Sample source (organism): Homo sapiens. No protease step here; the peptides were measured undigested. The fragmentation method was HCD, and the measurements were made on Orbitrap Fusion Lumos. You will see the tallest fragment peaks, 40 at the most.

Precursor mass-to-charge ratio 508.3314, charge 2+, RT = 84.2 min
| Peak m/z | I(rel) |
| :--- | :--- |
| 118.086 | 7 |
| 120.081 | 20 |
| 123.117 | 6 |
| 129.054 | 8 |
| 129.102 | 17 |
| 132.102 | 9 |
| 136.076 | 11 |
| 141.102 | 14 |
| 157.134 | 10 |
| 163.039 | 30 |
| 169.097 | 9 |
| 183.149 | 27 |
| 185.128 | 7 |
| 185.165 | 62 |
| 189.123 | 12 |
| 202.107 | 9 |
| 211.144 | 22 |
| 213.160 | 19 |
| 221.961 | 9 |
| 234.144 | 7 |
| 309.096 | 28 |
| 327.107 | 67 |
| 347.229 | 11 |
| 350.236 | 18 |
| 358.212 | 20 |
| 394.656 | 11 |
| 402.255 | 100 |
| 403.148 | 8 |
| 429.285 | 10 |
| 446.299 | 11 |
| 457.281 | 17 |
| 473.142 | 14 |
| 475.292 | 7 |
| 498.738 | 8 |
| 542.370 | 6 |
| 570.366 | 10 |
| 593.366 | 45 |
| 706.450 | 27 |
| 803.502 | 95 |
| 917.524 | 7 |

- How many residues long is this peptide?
  Peptide length = 9 residues.

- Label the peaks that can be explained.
  immonium F 120.081; y1-H2O+ 129.102; LP-CO internal 183.149; a2+ 185.165; LP internal 211.144; b2+ 213.160; y2+ 234.144; y3+ 347.229; PLF internal 358.212; y7++ 402.255; y4+ 446.299; PLFV internal 457.281; a5+ 542.370; b5+ 570.366; y5+ 593.366; y6+ 706.450; y7+ 803.502

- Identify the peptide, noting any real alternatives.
  VLPLFVLSK, probability 99%